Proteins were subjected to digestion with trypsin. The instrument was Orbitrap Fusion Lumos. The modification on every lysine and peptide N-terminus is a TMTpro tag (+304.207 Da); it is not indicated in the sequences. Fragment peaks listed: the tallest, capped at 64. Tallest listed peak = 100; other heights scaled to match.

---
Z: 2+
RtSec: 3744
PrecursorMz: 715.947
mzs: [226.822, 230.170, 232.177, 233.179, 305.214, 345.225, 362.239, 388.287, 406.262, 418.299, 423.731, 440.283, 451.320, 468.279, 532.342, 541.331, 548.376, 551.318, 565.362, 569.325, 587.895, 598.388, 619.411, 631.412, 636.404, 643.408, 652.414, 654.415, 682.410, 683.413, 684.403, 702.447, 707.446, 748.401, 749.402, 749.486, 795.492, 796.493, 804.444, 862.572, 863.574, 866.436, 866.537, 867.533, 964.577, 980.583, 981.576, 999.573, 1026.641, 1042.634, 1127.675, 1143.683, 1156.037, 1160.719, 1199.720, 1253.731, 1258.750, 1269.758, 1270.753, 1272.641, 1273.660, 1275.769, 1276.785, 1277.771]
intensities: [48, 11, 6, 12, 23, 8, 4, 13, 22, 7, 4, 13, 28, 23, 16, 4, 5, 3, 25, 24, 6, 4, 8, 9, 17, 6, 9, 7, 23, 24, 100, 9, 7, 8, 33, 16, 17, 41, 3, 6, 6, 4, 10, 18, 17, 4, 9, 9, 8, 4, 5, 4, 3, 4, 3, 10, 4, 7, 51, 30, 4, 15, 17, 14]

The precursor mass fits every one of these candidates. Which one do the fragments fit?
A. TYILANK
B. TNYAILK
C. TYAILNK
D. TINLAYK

A. The matched b and y ions number 11 for A, 3 for B, 7 for C and 3 for D.

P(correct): 99%
Ion assignments: 451.32 is y1, 565.36 is y2, 569.33 is b2, 305.21 is whole tag, 682.41 is b3, 406.26 is b1, 636.40 is y3, 795.49 is b4, 749.49 is y4, 866.54 is b5, 654.42 is a3, 863.57 is y5 iso1, 862.57 is y5, 541.33 is a2, 980.58 is b6, 551.32 is b2-18